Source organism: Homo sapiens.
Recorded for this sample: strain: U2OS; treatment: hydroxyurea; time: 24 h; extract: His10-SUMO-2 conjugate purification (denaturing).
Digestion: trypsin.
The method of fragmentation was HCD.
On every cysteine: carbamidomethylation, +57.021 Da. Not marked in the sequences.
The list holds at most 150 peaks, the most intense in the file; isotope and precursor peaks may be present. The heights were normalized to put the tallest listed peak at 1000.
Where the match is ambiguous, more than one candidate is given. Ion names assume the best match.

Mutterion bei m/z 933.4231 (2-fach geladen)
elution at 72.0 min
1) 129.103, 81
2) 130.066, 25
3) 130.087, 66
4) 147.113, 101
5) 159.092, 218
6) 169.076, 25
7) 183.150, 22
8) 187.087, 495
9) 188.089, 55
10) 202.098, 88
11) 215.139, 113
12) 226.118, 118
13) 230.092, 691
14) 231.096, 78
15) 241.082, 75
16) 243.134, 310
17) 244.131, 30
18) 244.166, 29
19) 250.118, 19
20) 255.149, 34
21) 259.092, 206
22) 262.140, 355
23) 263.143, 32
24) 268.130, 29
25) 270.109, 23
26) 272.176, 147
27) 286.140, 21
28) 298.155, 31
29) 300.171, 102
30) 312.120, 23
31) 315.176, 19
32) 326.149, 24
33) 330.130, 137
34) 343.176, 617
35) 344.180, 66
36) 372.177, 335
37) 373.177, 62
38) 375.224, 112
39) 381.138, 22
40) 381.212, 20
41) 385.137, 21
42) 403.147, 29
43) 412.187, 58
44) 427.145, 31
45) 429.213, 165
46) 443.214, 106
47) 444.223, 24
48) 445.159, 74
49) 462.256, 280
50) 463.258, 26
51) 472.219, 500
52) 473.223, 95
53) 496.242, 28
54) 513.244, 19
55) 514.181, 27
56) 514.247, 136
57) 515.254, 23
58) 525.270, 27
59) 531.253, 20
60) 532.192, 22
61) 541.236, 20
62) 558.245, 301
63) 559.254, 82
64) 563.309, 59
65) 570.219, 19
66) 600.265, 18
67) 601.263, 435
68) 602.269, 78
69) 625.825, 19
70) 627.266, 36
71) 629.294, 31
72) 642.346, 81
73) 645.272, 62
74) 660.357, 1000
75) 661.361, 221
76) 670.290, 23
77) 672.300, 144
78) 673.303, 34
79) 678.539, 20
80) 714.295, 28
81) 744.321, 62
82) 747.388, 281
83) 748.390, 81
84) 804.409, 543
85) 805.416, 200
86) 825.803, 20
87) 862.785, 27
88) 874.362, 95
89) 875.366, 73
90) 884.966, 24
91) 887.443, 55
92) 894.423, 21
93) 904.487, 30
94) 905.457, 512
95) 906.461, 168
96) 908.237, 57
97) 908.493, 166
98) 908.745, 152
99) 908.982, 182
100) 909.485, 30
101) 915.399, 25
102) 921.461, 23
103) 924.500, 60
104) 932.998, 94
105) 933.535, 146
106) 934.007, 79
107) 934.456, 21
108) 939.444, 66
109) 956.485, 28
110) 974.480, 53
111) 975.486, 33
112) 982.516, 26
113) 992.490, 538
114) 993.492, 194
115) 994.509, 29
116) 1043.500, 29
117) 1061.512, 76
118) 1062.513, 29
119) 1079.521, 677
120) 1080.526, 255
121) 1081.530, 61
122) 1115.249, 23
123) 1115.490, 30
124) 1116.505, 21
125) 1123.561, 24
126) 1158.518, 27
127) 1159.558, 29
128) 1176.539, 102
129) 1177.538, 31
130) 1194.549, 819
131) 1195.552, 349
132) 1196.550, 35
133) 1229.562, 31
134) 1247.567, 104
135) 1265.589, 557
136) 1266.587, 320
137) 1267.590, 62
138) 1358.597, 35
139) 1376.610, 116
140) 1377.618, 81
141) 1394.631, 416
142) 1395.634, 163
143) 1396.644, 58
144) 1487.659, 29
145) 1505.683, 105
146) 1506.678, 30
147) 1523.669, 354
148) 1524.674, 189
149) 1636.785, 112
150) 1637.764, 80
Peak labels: 129.10 is y1-H2O; 130.09 is y1-NH3; 147.11 is y1; 159.09 is immonium W; 202.10 is a1; 215.14 is internal LE-CO; 230.09 is b1; 231.10 is internal EE-CO; 241.08 is internal EE-H2O; 243.13 is internal LE; 244.13 is y2-H2O; 259.09 is internal EE; 262.14 is y2; 263.14 is y2 isotope; 268.13 is internal SPT-H2O; 286.14 is internal SPT; 312.12 is internal EEA-H2O; 330.13 is internal EEA; 343.18 is b2; 344.18 is b2 isotope; 372.18 is internal LEE; 373.18 is internal LEE isotope; 375.22 is y3; 403.15 is internal EADS; 443.21 is internal LEEA; 444.22 is a3; 445.16 is internal EEAD; 462.26 is y4; 463.26 is y4 isotope; 472.22 is b3; 473.22 is b3 isotope; 514.25 is internal PTSID; 515.25 is internal PTSID isotope; 563.31 is y5; 601.26 is b4; 602.27 is b4 isotope; 642.35 is y6-H2O; 660.36 is y6; 661.36 is y6 isotope; 672.30 is b5; 673.30 is b5 isotope; 747.39 is y7; 748.39 is y7 isotope; 804.41 is y8; 805.42 is y8 isotope; 874.36 is b7; 875.37 is b7 isotope; 887.44 is y9-H2O; 905.46 is y9; 906.46 is y9 isotope; 974.48 is y10-H2O; 975.49 is y10-H2O isotope; 992.49 is y10; 993.49 is y10 isotope; 1061.51 is y11-H2O; 1062.51 is y11-H2O isotope; 1079.52 is y11; 1080.53 is y11 isotope; 1081.53 is y11 2nd isotope; 1176.54 is y12-H2O; 1177.54 is y12-H2O isotope; 1194.55 is y12; 1195.55 is y12 isotope; 1196.55 is y12 2nd isotope; 1247.57 is y13-H2O; 1265.59 is y13; 1266.59 is y13 isotope; 1267.59 is y13 2nd isotope; 1376.61 is y14-H2O; 1377.62 is y14-H2O isotope; 1394.63 is y14; 1395.63 is y14 isotope; 1396.64 is y14 2nd isotope; 1523.67 is y15; 1524.67 is y15 isotope
Best match: (carb)-WLEEADSSTGSPTSIDK
Chance of being right: 99%
Modifications: carbamylation on the N-terminus | Molecular formula: C78H120N20O33 | Mass error: -0.5 ppm | Intensity explained: 78% | Bond coverage: 16 of 16 | Order taken from the database: none